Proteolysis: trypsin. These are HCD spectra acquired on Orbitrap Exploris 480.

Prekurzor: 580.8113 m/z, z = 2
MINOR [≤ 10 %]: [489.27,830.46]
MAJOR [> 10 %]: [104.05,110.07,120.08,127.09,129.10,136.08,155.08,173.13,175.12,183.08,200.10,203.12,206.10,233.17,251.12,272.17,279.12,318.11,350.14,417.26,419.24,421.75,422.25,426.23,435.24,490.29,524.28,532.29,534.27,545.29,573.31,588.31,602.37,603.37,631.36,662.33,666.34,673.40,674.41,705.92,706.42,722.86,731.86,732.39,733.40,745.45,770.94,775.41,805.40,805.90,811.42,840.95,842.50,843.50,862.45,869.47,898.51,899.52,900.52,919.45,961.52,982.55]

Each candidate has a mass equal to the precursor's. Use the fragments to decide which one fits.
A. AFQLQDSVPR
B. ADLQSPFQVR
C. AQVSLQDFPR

The answer is C.

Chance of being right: 0.99
Fragment ions: 961.52: y8+; 200.10: b2+; 862.45: y7+; 120.08: imm. F; 183.08: b2-NH3+; 662.33: y5+; 175.12: y1+; 419.24: y3+; 545.29: y9++; 775.41: y6+; 272.17: y2+; 534.27: y4+
Likely co-fragmented peptide: MFMGEYLHTVDGKGR (3+), giving 279.12: b2+; 417.26: y4+; 532.29: y5+; 869.47: y8+; 982.55: y9+